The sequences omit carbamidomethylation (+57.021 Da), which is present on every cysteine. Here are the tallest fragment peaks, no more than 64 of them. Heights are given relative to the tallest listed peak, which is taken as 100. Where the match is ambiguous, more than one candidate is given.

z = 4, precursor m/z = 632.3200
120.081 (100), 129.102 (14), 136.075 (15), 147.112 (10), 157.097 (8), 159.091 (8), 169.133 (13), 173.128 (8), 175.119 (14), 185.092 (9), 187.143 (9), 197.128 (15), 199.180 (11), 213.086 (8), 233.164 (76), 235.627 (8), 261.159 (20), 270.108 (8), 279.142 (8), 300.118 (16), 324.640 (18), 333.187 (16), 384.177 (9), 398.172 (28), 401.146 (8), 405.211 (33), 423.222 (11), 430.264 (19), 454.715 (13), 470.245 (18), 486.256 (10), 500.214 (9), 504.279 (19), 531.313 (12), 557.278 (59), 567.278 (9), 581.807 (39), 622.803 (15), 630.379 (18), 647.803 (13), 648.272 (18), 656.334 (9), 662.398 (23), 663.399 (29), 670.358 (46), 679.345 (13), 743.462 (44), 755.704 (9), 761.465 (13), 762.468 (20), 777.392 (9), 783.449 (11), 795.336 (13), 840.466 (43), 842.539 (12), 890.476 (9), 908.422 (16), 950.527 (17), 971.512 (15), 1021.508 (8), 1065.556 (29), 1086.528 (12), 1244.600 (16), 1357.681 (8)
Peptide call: FLPSDPNHFIIGTDMGLISHGTR picked at isotope +1
Est. probability: 90%
Protein match: Cytoplasmic dynein 2 intermediate chain 1 (DYNC2I1, Q8WVS4); Observed mass: 2525.251 Da (M+1 peak); Residues the ladder does not order: F1-L2, P3-H8, F9-I10, G12-T13, G21-T22
Peaks accounted for:
120.081 100 imm(F)
129.102 14 unassigned
136.075 15 unassigned
147.112 10 unassigned
157.097 8 int. PS-CO
159.091 8 unassigned
169.133 13 unassigned
173.128 8 unassigned
175.119 14 y1
185.092 9 int. PS
187.143 9 unassigned
197.128 15 unassigned
199.180 11 unassigned
213.086 8 int. DP
233.164 76 a2
235.627 8 y4²⁺
261.159 20 b2
270.108 8 unassigned
279.142 8 y5²⁺
300.118 16 int. PSD
324.640 18 unassigned
333.187 16 y3
384.177 9 unassigned
398.172 28 unassigned
401.146 8 unassigned
405.211 33 unassigned
423.222 11 unassigned
430.264 19 unassigned
454.715 13 b8²⁺
470.245 18 y4
486.256 10 y9²⁺
500.214 9 unassigned
504.279 19 unassigned
531.313 12 unassigned
557.278 59 y5
567.278 9 unassigned
581.807 39 unassigned
622.803 15 y12²⁺
630.379 18 unassigned
647.803 13 unassigned
648.272 18 int. PSDPNH
656.334 9 unassigned
662.398 23 unassigned
663.399 29 unassigned
670.358 46 y6
679.345 13 y13²⁺
743.462 44 unassigned
755.704 9 y21³⁺
761.465 13 unassigned
762.468 20 unassigned
777.392 9 unassigned
783.449 11 y7
795.336 13 unassigned
840.466 43 y8
842.539 12 unassigned
890.476 9 unassigned
908.422 16 b8
950.527 17 unassigned
971.512 15 y9
1021.508 8 unassigned
1065.556 29 unassigned
1086.528 12 y10
1244.600 16 y12
1357.681 8 y13

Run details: Sample origin: Homo sapiens. Sample details: run type: fraction series; strain: HEK293; material: cells; dose: 1 mg peptide; fraction: 04. Digested with trypsin. Tandem mass spectra were obtained by HCD.